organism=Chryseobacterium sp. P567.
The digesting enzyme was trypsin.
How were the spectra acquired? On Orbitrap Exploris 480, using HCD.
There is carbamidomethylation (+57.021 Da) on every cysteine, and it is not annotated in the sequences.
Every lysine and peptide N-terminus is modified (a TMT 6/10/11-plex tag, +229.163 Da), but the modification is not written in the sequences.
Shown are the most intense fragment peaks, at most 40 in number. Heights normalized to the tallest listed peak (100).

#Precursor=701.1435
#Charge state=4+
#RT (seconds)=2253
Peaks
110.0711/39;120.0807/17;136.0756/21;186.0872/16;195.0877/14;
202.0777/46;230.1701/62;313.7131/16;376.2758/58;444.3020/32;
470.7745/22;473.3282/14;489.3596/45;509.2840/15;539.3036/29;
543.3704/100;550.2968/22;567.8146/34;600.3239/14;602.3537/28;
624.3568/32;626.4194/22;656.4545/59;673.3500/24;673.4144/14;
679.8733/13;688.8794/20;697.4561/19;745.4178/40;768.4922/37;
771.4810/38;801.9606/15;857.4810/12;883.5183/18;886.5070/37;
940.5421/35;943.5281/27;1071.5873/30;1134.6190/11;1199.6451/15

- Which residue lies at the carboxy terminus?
  Lysine, i.e. K.

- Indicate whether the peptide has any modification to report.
  Yes, the peptide bears deamidation on N17.

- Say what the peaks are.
  m/z 376.2758: y1 +K
m/z 489.3596: y2 +L
m/z 626.4194: y3 +H
m/z 313.7131: y3²⁺
m/z 697.4561: y4 +A
m/z 768.4922: y5 +A
m/z 883.5183: y6 +N[Deamidated]
m/z 940.5421: y7 +G
m/z 470.7745: y7²⁺
m/z 539.3036: y8²⁺ +H
m/z 1134.6190: y9 +G
m/z 567.8146: y9²⁺
m/z 624.3568: y10²⁺ +I
m/z 688.8794: y11²⁺ +E
m/z 745.4178: y12²⁺ +L
m/z 801.9606: y13²⁺ +I
m/z 444.3020: b2 +TL
m/z 543.3704: b3 +V
m/z 656.4545: b4 +I
m/z 771.4810: b5 +D
m/z 886.5070: b6 +D
m/z 943.5281: b7 +G
m/z 1071.5873: b8 +Q
m/z 1199.6451: b9 +Q
m/z 679.8733: y11-H2O²⁺
m/z 857.4810: y14-NH3²⁺
m/z 186.0872: internal GQ
m/z 195.0877: internal GH
m/z 110.0711: imm. H
m/z 230.1701: tag ion

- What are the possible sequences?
  TLVIDDGQQILEIGHGN[Deamidated]AAHLK
Confidence in the match: 99%